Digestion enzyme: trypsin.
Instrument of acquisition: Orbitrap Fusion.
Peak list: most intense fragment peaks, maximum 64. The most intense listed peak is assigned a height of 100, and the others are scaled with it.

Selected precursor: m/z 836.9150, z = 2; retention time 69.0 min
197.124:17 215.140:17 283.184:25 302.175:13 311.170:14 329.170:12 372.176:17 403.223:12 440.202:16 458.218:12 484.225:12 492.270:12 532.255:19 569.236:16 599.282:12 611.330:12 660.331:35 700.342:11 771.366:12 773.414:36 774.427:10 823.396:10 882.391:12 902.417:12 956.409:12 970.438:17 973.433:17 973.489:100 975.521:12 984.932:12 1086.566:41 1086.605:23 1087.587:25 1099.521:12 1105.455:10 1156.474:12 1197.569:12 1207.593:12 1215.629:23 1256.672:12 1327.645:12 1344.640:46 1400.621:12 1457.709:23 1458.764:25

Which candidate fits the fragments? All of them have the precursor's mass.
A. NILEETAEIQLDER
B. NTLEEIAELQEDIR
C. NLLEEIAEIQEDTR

B
Matched fragment ions of the b and y series: 4 for A, 9 for B and 0 for C.

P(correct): 99%
Peak annotations: b3-H2O = 311.170, y3 = 403.223, b4-H2O = 440.202, b4 = 458.218, y5 = 660.331, b6 = 700.342, b7 = 771.366, y6 = 773.414, y8 = 973.489, y9 = 1086.566, y10 = 1215.629, y11-NH3 = 1327.645, y11 = 1344.640, y12 = 1457.709